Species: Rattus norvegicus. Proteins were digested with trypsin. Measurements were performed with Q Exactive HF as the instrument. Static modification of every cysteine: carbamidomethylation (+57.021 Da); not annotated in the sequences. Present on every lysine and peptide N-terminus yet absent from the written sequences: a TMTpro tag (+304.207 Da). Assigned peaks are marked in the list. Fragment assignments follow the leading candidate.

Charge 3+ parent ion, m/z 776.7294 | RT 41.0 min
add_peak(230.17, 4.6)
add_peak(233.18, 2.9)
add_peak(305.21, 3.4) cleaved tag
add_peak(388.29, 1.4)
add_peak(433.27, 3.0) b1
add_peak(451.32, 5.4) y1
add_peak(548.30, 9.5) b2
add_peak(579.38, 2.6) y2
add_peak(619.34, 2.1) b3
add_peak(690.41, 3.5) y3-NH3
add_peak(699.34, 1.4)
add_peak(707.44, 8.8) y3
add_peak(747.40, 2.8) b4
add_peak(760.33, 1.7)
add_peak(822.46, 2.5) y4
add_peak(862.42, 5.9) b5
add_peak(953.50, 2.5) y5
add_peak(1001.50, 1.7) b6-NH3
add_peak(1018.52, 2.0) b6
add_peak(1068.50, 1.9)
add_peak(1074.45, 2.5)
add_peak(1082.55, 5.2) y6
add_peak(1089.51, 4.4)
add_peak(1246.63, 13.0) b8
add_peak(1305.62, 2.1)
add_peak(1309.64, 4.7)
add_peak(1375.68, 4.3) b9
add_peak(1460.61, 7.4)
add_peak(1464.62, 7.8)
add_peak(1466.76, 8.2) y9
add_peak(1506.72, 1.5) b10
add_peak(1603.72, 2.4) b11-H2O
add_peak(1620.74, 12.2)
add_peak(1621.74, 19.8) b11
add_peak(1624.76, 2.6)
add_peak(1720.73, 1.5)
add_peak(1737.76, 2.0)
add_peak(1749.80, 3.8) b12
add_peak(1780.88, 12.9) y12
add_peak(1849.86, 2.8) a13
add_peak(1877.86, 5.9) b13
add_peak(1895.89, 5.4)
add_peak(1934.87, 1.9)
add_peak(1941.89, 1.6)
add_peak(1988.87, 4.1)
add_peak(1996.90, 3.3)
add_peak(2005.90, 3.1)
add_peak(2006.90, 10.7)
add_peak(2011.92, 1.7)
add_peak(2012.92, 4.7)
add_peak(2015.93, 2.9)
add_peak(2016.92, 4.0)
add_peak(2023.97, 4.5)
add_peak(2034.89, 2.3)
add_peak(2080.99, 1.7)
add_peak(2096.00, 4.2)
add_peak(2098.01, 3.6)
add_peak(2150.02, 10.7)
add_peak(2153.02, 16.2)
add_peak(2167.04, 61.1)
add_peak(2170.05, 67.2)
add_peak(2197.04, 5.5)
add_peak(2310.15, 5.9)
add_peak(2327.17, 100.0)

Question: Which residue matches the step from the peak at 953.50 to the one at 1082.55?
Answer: Gap: 129.05 | Match: glutamate (E) | Residue mass: 129.04

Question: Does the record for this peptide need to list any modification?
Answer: No reportable modification.

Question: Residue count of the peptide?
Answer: It has 14 residues.

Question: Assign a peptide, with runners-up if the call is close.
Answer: QDAQDRLDEMDQQK
P(correct): 99%
Close rivals: n/a

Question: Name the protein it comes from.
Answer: Epidermal growth factor receptor substrate 15-like 1 (Eps15l1, A0A8I6A726), residues 443 to 456.

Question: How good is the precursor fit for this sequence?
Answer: Expected m/z 776.7297; deviation -0.4 ppm.

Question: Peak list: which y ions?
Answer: y1, y2, y3, y4, y5, y6, y9 and y12.

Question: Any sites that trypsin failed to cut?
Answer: Yes; the enzyme missed 1, after R6.